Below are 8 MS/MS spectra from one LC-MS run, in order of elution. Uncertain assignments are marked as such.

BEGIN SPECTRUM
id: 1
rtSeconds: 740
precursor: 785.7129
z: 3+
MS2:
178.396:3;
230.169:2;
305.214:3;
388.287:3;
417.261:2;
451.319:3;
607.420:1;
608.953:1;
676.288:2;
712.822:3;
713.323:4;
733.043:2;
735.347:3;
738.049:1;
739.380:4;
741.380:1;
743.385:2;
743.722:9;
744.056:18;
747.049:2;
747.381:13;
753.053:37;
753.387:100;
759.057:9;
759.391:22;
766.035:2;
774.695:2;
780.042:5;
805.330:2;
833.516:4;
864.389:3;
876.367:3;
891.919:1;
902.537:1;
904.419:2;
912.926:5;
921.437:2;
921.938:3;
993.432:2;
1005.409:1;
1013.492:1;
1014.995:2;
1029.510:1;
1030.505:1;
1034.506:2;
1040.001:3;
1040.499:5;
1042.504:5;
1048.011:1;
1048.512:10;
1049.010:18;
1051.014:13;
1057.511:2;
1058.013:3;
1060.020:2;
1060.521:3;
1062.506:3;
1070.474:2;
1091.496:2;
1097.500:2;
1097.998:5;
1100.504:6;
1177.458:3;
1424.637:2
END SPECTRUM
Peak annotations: 451.32 = y1, 607.42 = y2, 833.52 = y4, 417.26 = y4++, 1070.47 = b8, 902.54 = y5-H3PO4, 1424.64 = b11-H3PO4, 712.82 = b11-H3PO4++, 753.05 = parent-H3PO4+++, 780.04 = parent-NH3+++, 305.21 = tag ion, 713.32 = b11-H3PO4++ isotope
Interpretation: (+304.21)-TSC(+57.02)SGSGERES(+79.97)PERK(+304.21) (0.90)

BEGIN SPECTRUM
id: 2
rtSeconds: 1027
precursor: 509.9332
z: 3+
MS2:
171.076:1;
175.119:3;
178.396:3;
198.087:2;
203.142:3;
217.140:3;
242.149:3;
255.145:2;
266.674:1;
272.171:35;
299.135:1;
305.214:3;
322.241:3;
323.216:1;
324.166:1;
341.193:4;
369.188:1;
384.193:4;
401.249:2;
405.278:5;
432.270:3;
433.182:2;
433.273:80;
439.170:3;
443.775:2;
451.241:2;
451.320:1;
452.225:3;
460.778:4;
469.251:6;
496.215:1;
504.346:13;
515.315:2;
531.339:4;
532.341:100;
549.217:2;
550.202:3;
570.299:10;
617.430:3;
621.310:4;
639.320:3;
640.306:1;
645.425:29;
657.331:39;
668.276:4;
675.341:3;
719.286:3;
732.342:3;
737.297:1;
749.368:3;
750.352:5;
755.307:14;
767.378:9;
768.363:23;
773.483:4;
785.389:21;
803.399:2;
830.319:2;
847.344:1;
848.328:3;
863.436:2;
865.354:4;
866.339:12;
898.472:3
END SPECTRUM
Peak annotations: 175.12 = y1, 272.17 = y2, 439.17 = y3, 668.28 = y5, 755.31 = y6, 433.27 = b1, 532.34 = b2, 645.43 = b3, 773.48 = b4, 255.15 = y2-NH3, 341.19 = y3-H3PO4, 469.25 = y4-H3PO4, 549.22 = y4-H2O, 550.20 = y4-NH3, 570.30 = y5-H3PO4, 657.33 = y6-H3PO4, 737.30 = y6-H2O, 785.39 = y7-H3PO4, 865.35 = y7-H2O, 866.34 = y7-NH3, 433.18 = y7-H2O++, 898.47 = y8-H3PO4, 515.32 = b2-NH3, 405.28 = a1, 504.35 = a2, 617.43 = a3, 242.15 = internal LQ, 305.21 = tag ion
Interpretation: (+304.21)-QVLQSTQS(+79.97)PR (0.99)

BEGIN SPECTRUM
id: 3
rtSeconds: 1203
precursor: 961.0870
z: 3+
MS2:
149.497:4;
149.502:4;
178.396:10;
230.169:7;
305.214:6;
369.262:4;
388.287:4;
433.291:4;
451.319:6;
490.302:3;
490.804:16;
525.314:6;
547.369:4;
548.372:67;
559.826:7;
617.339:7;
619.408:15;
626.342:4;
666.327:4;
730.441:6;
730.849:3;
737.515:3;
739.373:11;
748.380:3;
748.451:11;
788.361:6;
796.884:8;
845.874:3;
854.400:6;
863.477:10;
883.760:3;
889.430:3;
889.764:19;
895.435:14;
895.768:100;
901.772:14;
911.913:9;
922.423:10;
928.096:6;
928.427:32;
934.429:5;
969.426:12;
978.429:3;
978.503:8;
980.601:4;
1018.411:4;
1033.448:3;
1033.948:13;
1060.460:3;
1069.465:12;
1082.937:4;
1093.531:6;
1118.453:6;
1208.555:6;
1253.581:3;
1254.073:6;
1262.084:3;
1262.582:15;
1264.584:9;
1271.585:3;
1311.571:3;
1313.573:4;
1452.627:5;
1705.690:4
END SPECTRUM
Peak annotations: 451.32 = y1, 548.37 = y2, 619.41 = y3, 748.45 = y4, 863.48 = y5, 978.50 = y6, 1093.53 = y7, 1208.56 = y8, 1452.63 = y10, 737.52 = b1, 369.26 = b1++, 433.29 = b2++, 980.60 = b3, 490.80 = b3++, 730.44 = y4-H2O, 525.31 = b4-H3PO4++, 666.33 = b6-H3PO4++, 730.85 = b7-H3PO4++, 788.36 = b8-H3PO4++, 845.87 = b9-H3PO4++, 1018.41 = b12-H3PO4++, 1082.94 = b13-H3PO4++, 1118.45 = b14-H3PO4++, 928.43 = parent-H3PO4+++, 305.21 = tag ion
Interpretation: (+304.21)-K(+304.21)QDS(+79.97)S(+79.97)DEDDDDDEAPK(+304.21) (0.99)

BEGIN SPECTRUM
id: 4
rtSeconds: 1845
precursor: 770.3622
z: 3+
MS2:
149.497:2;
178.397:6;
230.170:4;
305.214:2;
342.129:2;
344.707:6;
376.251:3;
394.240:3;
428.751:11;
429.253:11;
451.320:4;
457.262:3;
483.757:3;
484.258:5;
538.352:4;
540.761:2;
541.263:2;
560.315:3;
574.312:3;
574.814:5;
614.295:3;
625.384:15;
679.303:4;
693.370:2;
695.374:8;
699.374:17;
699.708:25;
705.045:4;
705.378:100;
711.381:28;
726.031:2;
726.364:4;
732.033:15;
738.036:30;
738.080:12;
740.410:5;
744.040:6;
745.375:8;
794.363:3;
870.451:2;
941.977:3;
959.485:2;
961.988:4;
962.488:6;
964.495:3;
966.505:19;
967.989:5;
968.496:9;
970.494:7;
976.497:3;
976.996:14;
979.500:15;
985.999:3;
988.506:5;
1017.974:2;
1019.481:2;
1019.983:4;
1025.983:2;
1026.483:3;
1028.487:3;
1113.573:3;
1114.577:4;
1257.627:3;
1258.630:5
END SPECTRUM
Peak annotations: 451.32 = y1, 538.35 = y2, 625.38 = y3, 740.41 = y4, 966.51 = y6, 483.76 = y6++, 1113.57 = y7, 1257.63 = y9, 376.25 = b1, 344.71 = b4-H3PO4++, 394.24 = b5-H3PO4++, 305.21 = tag ion, 1114.58 = y7 isotope
Interpretation: (+304.21)-AS(+79.97)SRVS(+79.97)GSFPEDSSK(+304.21) (0.40); alternatively (+304.21)-ASS(+79.97)RVS(+79.97)GSFPEDSSK(+304.21) (0.35); alternatively (+304.21)-AS(+79.97)SRVSGS(+79.97)FPEDSSK(+304.21) (0.05); alternatively (+304.21)-ASS(+79.97)RVSGS(+79.97)FPEDSSK(+304.21) (0.05)

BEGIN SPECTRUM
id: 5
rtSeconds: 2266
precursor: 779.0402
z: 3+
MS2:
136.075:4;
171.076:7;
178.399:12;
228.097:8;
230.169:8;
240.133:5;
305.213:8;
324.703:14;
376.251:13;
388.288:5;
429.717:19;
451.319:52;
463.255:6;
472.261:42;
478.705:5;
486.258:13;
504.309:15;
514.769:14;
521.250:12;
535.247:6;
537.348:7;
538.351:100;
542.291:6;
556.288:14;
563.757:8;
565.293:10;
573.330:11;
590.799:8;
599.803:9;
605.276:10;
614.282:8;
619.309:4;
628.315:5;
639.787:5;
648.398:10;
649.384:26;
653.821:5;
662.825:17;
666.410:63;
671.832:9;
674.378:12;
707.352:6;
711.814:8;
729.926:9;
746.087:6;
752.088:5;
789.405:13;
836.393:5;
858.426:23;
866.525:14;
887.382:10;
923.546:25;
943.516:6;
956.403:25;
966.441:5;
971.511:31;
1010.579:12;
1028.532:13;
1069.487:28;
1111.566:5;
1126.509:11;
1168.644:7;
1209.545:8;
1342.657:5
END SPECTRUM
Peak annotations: 451.32 = y1, 538.35 = y2, 666.41 = y3, 866.53 = y5, 923.55 = y6, 1010.58 = y7, 1168.64 = y9, 376.25 = b1, 504.31 = b2, 887.38 = b5, 648.40 = y3-H2O, 649.38 = y3-NH3, 324.70 = y3-H2O++, 573.33 = b3-H3PO4, 674.38 = b4-H3PO4, 789.41 = b5-H3PO4, 956.40 = b6-H3PO4, 1069.49 = b7-H3PO4, 1126.51 = b8-H3PO4, 305.21 = tag ion
Interpretation: (+304.21)-AQS(+79.97)TDS(+79.97)LGTSGSLQSK(+304.21) (0.85); alternatively (+304.21)-AQST(+79.97)DS(+79.97)LGTSGSLQSK(+304.21) (0.15)

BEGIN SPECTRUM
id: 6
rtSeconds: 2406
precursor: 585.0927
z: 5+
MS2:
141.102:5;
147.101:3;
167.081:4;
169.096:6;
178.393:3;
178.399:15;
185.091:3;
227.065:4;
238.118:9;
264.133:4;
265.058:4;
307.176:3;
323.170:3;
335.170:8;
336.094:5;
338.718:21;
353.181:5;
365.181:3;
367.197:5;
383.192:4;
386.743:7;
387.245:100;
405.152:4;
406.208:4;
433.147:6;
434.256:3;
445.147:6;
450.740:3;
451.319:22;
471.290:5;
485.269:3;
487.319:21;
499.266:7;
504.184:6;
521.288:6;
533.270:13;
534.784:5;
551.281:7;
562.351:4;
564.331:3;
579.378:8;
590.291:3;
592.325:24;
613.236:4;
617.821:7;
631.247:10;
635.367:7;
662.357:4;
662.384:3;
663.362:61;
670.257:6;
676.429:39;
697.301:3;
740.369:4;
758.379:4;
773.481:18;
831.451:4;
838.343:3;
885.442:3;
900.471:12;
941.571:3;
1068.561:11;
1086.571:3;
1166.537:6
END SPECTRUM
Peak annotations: 451.32 = y1, 579.38 = y2, 676.43 = y3, 338.72 = y3++, 773.48 = y4, 387.25 = y4++, 941.57 = y6, 471.29 = y6++, 662.38 = y10++, 434.26 = b1, 521.29 = b2, 592.33 = b3, 663.36 = b4, 831.45 = b6, 1166.54 = b9, 562.35 = y2-NH3, 900.47 = b7-H3PO4, 1068.56 = b9-H3PO4, 564.33 = a3, 635.37 = a4, 141.10 = internal AP-CO, 167.08 = internal PS-H2O, 169.10 = internal AP, 185.09 = internal PS, 265.06 = internal S(+79.97)P, 323.17 = internal PPQ, 336.09 = internal PAS(+79.97), 353.18 = internal PAPS, 367.20 = internal PTPA, 383.19 = internal PSPT, 433.15 = internal PAS(+79.97)P, 504.18 = internal PAS(+79.97)PA, 551.28 = internal PAPSPT
Interpretation: (+304.21)-ESAAPAS(+79.97)PAPS(+79.97)PAPSPTPAPPQK(+304.21) (0.80); alternatively (+304.21)-ESAAPAS(+79.97)PAPSPAPS(+79.97)PTPAPPQK(+304.21) (0.15); alternatively (+304.21)-ESAAPAS(+79.97)PAPSPAPSPT(+79.97)PAPPQK(+304.21) (0.05)

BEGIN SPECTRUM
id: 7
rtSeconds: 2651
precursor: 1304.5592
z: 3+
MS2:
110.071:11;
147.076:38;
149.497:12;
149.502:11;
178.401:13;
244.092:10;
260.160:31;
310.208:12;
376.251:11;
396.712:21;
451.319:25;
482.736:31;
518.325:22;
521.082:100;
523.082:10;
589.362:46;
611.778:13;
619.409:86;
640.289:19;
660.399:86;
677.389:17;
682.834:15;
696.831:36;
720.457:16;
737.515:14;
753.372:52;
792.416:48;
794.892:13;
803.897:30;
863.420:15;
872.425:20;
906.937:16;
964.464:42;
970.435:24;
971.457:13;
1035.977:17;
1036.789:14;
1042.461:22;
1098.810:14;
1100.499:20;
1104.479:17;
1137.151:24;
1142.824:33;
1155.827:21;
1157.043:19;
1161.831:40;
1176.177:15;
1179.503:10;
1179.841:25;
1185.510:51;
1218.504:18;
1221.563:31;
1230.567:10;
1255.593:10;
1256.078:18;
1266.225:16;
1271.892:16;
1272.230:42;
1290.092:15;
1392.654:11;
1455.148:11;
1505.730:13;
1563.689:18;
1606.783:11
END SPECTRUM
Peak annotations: 147.08 = y1, 260.16 = y2, 677.39 = b3, 792.42 = b4, 396.71 = b4++, 964.46 = b6, 482.74 = b6++, 611.78 = b8++, 640.29 = b9++, 1392.65 = b10, 696.83 = b10++, 1505.73 = b11, 753.37 = b11++, 1606.78 = b12, 803.90 = b12++, 872.43 = b13++, 794.89 = b12-H2O++, 863.42 = b13-H2O++, 906.94 = b14-H3PO4++, 971.46 = b15-H3PO4++, 1035.98 = b16-H3PO4++, 1100.50 = b17-H3PO4++, 1157.04 = b18-H3PO4++, 1221.56 = b19-H3PO4++, 1290.09 = b20-H3PO4++, 1455.15 = b23-H3PO4++, 1271.89 = parent-H3PO4+++, 244.09 = internal QD, 110.07 = immonium H, 1272.23 = parent-H3PO4+++ isotope
Interpretation: (+304.21)-TRDDGDEEGLLTHS(+79.97)EEELEHSQDTDADDGALQ (0.98)

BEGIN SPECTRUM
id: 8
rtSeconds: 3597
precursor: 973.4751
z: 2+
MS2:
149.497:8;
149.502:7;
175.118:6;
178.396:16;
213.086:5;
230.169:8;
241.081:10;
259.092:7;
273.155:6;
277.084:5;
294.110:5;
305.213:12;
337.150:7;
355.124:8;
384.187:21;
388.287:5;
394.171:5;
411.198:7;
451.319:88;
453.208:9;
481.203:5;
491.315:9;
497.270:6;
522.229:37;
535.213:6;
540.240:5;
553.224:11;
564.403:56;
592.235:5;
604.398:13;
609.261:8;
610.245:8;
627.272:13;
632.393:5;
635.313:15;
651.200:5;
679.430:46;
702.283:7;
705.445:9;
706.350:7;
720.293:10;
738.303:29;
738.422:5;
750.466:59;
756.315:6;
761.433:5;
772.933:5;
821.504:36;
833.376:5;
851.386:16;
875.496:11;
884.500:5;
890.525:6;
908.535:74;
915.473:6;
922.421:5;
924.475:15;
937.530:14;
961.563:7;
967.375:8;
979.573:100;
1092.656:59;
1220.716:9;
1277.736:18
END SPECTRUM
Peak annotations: 451.32 = y1, 564.40 = y2, 679.43 = y3, 750.47 = y4, 821.50 = y5, 908.54 = y6, 979.57 = y7, 1092.66 = y8, 1220.72 = y9, 1277.74 = y10, 738.42 = y12++, 967.38 = b9, 890.53 = y6-H2O, 961.56 = y7-H2O, 772.93 = y13-H3PO4++, 651.20 = b6-H2O, 756.32 = b8-H3PO4, 384.19 = internal PTGQ, 497.27 = internal PTGQI, 305.21 = tag ion
Interpretation: (+42.01)-SSSS(+79.97)PTGQIASAADIK(+304.21) (0.95)

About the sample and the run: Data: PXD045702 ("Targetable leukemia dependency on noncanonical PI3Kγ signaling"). Organism: Homo sapiens. The study examines the dependency of acute leukemia cells on noncanonical PI3Kγ signaling, including PAK1 as a substrate, and the effects of the PI3Kγ inhibitor eganelisib. These runs are two injections of one TMTpro-18plex multiplexed phosphopeptide-enriched sample, so the conditions are mixed within each run. Experimental condition: extract: phosphopeptide enrichment (Fe-NTA). The sample was digested using trypsin. Measured on Orbitrap Fusion Lumos (HCD).